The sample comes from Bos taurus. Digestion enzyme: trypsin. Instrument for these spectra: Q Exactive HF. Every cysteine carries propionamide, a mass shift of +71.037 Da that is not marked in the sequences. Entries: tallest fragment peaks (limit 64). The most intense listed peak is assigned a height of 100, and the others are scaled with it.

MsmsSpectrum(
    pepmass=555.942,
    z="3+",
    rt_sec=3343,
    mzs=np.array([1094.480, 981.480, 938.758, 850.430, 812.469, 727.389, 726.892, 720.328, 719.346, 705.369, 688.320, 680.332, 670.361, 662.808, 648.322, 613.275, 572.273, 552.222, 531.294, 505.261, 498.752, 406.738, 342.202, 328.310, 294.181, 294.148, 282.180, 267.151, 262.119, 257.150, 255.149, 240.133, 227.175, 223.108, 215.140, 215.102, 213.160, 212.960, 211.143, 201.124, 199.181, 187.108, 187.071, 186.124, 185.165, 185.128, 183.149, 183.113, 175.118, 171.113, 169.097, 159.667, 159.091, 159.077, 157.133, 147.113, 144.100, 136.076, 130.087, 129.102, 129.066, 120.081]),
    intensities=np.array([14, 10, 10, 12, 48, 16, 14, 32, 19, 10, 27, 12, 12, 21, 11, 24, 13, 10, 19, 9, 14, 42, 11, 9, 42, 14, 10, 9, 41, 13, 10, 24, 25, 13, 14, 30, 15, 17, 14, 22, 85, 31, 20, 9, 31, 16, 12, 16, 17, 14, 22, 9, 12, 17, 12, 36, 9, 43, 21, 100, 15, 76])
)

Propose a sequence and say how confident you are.
LLDVMEDGLKEEM[Oxidation]K, 0.99

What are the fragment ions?
y1-H2O 129.10
y1-NH3 130.09
y1 147.11
a2 199.18
b2 227.18
y2 294.15
b3 342.20
y10²⁺ 613.28
y11²⁺ 662.81
y5 680.33
y12-CH4SO²⁺ 688.32
y12²⁺ 720.33
y7 850.43